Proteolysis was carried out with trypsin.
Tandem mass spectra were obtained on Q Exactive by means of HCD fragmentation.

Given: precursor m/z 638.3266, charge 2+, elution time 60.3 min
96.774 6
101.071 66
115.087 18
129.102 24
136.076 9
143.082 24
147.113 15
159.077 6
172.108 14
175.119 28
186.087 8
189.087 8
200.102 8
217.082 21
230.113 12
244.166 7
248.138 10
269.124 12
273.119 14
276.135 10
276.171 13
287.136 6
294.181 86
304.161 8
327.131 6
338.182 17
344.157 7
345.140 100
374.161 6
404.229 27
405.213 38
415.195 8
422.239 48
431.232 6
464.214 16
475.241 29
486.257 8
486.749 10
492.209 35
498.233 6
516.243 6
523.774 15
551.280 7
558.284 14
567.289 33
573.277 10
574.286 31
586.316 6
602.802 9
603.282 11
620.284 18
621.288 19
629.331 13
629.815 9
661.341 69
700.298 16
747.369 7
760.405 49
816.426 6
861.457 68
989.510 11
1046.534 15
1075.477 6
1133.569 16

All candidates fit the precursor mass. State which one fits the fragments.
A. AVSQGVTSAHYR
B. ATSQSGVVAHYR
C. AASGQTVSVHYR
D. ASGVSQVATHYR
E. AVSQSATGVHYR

C (AASGQTVSVHYR). In terms of matched b and y ions, the counts are 5 for A, 5 for B, 18 for C, 7 for D and 5 for E.

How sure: 99%
Ions assigned: 101.071 = imm(Q); 115.087 = a2; 136.076 = imm(Y); 143.082 = b2; 159.077 = int(AS); 175.119 = y1; 186.087 = int(GQ); 230.113 = b3; 269.124 = b4-H2O; 273.119 = int(SGQ); 287.136 = b4; 338.182 = y2; 344.157 = int(ASGQ); 415.195 = b5; 431.232 = y7^2; 475.241 = y3; 486.257 = y8-H2O^2; 486.749 = y8-NH3^2; 498.233 = b6-H2O; 516.243 = b6; 523.774 = y9^2; 558.284 = y10-H2O^2; 567.289 = y10^2; 602.802 = y11^2; 629.815 = prec-NH3^2; 661.341 = y5; 760.405 = y6; 861.457 = y7; 989.510 = y8; 1046.534 = y9; 1133.569 = y10